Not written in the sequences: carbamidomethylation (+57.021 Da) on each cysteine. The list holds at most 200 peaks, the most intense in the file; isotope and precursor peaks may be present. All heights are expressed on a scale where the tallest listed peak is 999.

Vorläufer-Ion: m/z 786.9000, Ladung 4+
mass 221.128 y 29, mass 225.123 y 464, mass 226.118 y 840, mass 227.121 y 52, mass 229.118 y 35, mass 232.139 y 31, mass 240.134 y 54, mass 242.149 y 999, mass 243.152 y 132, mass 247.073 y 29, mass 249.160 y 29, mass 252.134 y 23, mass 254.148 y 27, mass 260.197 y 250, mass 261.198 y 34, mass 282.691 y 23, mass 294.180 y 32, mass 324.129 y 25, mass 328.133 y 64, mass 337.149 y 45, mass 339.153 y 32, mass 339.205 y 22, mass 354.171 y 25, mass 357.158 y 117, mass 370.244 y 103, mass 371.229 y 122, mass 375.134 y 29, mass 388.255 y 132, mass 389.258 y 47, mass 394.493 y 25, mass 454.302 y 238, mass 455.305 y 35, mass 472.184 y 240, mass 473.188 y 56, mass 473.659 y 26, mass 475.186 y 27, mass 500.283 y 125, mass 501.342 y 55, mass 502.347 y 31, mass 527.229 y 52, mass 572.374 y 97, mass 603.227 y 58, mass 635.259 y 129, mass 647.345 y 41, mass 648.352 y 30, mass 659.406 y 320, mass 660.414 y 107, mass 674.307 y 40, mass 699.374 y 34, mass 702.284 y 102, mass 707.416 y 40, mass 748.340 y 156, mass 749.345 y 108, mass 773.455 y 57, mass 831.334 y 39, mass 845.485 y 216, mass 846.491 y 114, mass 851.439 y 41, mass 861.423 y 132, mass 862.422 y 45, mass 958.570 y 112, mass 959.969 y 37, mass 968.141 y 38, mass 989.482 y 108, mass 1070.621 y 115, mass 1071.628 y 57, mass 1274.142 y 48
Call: IQPQMDMVEKESGDREALQ(deam)LWSALQLK [low, 45%] or IQPQMDMVEKESGDREALQLWSALQLK as its M+1 isotope [low, 40%] or IQPQ(deam)MDMVEKESGDREALQLWSALQLK [very low, 5%]
From protein: Ketosamine-3-kinase (FN3KRP, Q9HA64) | Precursor neutral mass: 3143.571 Da
Fragment matches (first sequence): 225.123 [b2-NH3], 226.118 [internal-QP], 227.121 [internal-QP isotope], 229.118 [internal-VE], 242.149 [b2], 243.152 [b2 isotope], 247.073 [internal-MD], 260.197 [y2], 261.198 [y2 isotope], 339.205 [b3], 357.158 [internal-PQM], 370.244 [y3-H2O], 371.229 [y3-NH3], 375.134 [internal-QMD], 388.255 [y3], 389.258 [y3 isotope], 472.184 [internal-PQMD], 473.188 [internal-PQMD isotope], 475.186 [internal-DMVE], 501.342 [y4], 502.347 [y4 isotope], 572.374 [y5], 603.227 [internal-PQMDM], 659.406 [y6], 660.414 [y6 isotope], 845.485 [y7], 846.491 [y7 isotope], 958.570 [y8], 1274.142 [y22 2+]

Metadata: The specimen is from Homo sapiens. The sample: material: cultured cells; fraction: HILIC fraction 10. Digestion: trypsin. The technique used to fragment the peptides was HCD.